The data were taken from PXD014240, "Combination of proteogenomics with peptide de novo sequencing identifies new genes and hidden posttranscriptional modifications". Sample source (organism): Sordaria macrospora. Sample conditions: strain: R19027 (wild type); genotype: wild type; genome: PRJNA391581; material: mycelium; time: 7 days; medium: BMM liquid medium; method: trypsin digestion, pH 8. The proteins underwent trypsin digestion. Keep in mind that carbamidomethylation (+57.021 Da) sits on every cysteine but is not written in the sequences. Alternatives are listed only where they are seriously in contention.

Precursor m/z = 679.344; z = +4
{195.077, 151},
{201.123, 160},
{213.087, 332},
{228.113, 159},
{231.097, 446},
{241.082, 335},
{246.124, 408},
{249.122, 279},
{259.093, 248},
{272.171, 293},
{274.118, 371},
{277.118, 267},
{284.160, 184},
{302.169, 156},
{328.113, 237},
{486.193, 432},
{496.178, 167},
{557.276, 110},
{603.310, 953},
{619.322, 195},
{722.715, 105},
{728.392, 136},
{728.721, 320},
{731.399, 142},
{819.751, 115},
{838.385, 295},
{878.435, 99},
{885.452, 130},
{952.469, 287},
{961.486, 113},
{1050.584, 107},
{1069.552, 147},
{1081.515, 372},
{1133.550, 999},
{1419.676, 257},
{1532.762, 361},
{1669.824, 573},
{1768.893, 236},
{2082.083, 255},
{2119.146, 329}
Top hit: EESWTSLIVHLATNPGTM(ox)KPAGGSSK
ID confidence: 90%
Not ruled out: none found
Modified residues: oxidation on M18
Cleavages seen: 11 of 25
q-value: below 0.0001
Species: Sordaria macrospora
Neutral mass: 2713.347 Da
Peak assignments: 201.123 int. SL; 231.097 a2; 241.082 b2-H2O; 246.124 int. SW-CO; 259.093 b2; 274.118 int. SW; 284.160 int. TSL-H2O; 302.169 int. TSL; 328.113 b3-H2O; 557.276 y17+++; 603.310 y7; 728.392 y22+++; 728.721 y22+++ isotope; 731.399 y8; 878.435 y9; 961.486 y10-H2O; 1069.552 y12-CH4SO; 1133.550 y12; 1419.676 y15; 1532.762 y16; 1669.824 y17; 1768.893 y18; 2082.083 y21; 2119.146 y22-CH4SO